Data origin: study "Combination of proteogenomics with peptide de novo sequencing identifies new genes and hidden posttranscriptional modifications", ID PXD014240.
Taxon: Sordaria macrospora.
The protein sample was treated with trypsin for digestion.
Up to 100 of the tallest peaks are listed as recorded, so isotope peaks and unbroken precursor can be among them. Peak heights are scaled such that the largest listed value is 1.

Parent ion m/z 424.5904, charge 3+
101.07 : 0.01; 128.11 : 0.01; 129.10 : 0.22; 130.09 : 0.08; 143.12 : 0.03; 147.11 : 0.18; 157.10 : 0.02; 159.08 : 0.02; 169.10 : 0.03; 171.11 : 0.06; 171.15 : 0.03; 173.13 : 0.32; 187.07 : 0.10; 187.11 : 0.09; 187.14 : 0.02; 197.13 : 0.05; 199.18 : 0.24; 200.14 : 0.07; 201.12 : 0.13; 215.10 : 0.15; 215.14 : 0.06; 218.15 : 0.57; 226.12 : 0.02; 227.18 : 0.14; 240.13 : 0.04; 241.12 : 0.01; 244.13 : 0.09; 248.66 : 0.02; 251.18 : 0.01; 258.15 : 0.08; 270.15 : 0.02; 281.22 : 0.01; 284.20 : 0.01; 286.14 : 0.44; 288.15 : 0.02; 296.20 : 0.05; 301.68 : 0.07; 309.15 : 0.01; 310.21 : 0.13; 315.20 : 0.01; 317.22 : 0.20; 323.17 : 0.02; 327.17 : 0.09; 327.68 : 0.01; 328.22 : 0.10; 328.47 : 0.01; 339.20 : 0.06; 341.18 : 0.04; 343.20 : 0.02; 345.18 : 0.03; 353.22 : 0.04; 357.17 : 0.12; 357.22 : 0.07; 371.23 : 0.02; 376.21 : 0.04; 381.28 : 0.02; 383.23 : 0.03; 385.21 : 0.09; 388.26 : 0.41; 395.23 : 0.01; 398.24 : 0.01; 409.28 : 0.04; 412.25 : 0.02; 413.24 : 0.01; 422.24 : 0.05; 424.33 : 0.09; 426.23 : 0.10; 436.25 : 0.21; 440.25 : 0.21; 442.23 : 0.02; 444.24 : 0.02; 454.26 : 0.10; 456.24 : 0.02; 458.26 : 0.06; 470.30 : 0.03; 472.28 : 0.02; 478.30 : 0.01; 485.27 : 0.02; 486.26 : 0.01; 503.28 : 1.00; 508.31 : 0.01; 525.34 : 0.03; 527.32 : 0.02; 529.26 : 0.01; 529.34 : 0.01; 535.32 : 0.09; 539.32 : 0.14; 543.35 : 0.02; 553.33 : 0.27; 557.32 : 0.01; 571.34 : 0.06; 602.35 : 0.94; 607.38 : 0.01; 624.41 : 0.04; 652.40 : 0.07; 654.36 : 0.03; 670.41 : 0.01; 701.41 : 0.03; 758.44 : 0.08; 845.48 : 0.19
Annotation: 147.11 y1, 218.15 y2, 317.22 y3, 388.26 y4, 503.28 y5, 602.35 y6, 301.68 y6²⁺, 701.41 y7, 758.44 y8, 845.48 y9, 227.18 b2, 328.22 b3, 571.34 b6, 670.41 b7, 129.10 y1-H2O, 130.09 y1-NH3, 200.14 y2-H2O, 201.12 y2-NH3, 371.23 y4-NH3, 485.27 y5-H2O, 486.26 y5-NH3, 310.21 b3-H2O, 409.28 b4-H2O, 553.33 b6-H2O, 652.40 b7-H2O, 199.18 a2, 543.35 a6, 143.12 AV-CO internal, 157.10 GV internal, 159.08 DA-CO internal, 169.10 VS-H2O internal, 171.11 AV internal, 187.07 DA internal, 187.11 VS internal, 187.14 LT-CO internal, 197.13 LT-H2O internal, 215.10 VD internal, 215.14 LT internal, 226.12 VSG-H2O internal, 244.13 VSG internal, 270.15 TVS-H2O internal, 286.14 VDA internal, 288.15 TVS internal, 343.20 VSGV internal, 345.18 TVSG internal, 385.21 VVDA internal
Best match: ILTVSGVVDAVAK
Match confidence: near certain, 99%
Mods: none; Molecular formula: C57H102N14O18; Precursor mass error: -0.2 ppm; Matched intensity: 72%; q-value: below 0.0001; Protein match: K Homology domain-containing protein (SMACR_04885, A0A8S8ZYY1); Position in protein: 171-183; Precursor neutral mass: 1270.749 Da; Residues the ladder does not order: none